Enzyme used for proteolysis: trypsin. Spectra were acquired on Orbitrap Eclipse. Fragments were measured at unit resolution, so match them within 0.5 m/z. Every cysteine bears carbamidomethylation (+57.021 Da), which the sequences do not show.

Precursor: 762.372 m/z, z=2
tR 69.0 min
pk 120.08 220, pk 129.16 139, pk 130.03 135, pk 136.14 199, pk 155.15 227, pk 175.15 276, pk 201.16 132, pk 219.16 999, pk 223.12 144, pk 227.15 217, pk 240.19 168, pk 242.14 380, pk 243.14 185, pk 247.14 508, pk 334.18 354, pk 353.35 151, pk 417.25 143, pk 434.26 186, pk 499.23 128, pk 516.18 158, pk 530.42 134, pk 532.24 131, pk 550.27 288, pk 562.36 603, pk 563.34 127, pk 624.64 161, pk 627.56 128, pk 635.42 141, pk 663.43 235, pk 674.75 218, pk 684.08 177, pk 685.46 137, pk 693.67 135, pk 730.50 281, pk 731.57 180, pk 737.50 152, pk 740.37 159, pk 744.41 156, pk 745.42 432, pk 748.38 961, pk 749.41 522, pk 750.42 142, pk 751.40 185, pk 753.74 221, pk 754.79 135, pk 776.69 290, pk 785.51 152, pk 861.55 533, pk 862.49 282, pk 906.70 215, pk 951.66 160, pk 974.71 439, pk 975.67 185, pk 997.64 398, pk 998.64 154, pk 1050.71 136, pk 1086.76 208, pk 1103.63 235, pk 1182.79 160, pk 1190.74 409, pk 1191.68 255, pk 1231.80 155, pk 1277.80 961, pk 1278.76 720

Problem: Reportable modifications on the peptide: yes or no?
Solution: Yes, namely oxidation on M1.

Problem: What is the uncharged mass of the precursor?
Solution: 1522.729 Da, obtained as 2 × (m/z − 1.00728).

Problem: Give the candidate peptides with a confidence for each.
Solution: M(ox)VSSELLWQCVR
Estimated confidence: 99%

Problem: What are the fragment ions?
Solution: y1 at 175.15, y3 at 434.26, y4 at 562.36, y5 at 748.38, y6 at 861.55, y7 at 974.71, y8 at 1103.63, y9 at 1190.74, y10 at 1277.80, b2 at 247.14, b3 at 334.18, b5 at 550.27, b6 at 663.43, y3-NH3 at 417.25, y5-H2O at 730.50, b5-H2O at 532.24, a1 at 120.08, a2 at 219.16, a6 at 635.42, p-H2O²⁺ at 753.74, y4 isotope at 563.34, y5 isotope at 749.41, y6 isotope at 862.49, y7 isotope at 975.67, y9 isotope at 1191.68, y10 isotope at 1278.76

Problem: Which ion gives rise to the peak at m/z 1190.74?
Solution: Identity of m/z 1190.74: y9 - the last 9 residues (SELLWQCVR), charge 1+.

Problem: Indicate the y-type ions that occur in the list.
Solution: y1, y3, y4, y5, y6, y7, y8, y9 and y10.

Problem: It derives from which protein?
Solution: Ribosomal protein RPL28 (RPL28, S8F371), residues 1 to 12.